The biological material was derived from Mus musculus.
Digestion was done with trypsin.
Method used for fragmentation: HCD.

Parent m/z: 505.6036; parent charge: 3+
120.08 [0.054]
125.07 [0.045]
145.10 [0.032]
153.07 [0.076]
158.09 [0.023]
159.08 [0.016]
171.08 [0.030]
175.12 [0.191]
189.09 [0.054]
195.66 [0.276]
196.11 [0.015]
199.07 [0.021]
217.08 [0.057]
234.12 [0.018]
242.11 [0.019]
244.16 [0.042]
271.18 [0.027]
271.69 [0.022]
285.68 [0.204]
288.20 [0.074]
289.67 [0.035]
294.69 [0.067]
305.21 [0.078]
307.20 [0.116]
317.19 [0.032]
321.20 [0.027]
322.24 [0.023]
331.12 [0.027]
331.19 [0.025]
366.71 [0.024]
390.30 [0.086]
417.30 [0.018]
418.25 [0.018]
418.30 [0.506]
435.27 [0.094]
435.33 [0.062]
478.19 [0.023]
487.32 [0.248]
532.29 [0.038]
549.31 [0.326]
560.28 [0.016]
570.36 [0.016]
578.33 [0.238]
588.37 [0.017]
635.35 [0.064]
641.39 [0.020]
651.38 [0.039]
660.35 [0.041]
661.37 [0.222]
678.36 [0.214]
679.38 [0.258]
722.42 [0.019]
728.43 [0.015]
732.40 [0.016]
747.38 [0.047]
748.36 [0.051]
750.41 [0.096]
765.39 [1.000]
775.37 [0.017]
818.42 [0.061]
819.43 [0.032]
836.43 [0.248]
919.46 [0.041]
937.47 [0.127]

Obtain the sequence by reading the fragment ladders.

A neutral mass of 1513.789 Da follows from the precursor at m/z 505.6036 with charge 3+.

y ions read from the C-terminal end; the starting point is water plus a proton (19.018):
y1 175.12: +156.10 = R
y2 288.20: +113.08 = L/I
y3 435.27: +147.07 = F
y4 549.31: +114.04 = N
y5 678.36: +129.05 = E
y6 765.39: +87.03 = S
y7 836.43: +71.04 = A
y8 937.47: +101.04 = T
Step from the last y ion to MH+: 577.33 = perhaps C(+57.02) + L/I, or S + W, after taking off the terminal +304.21 (order unknown)

Start at 1.007 (a proton) and follow the b series from the N-terminus:
b1 418.30: +417.29 = L/I with the terminal +304.21
b2 578.33: +160.03 = C(+57.02)
b3 679.38: +101.05 = T
b4 750.41: +71.03 = A

(tmtpro)-IC(cam)TASENFLR matches; calculated mass 1513.788 Da. These steps cannot tell L from I.

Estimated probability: 0.99
Explained peaks:
y6+ 765.39
b1+ 418.30
y4+ 549.31
b3+ 679.38
y7+ 836.43
b2+ 578.33
b3-H2O+ 661.37
y5+ 678.36
y1+ 175.12
y8+ 937.47
b4+ 750.41
y3+ 435.27
a1+ 390.30
tag ion 305.21
y2+ 288.20
y7-H2O+ 818.42
internal-SE 217.08
internal-SE-CO 189.09
imm. F 120.08
y6-NH3+ 748.36
y6-H2O+ 747.38
y8-H2O+ 919.46
y5-H2O+ 660.35
a3+ 651.38
y4-NH3+ 532.29
b5-H2O+ 819.43
y2-NH3+ 271.18
internal-SEN 331.12
y1-NH3+ 158.09
internal-SENF 478.19
internal-SE-H2O 199.07
a4+ 722.42
y3-NH3+ 418.25
internal-AS 159.08
b4-H2O+ 732.40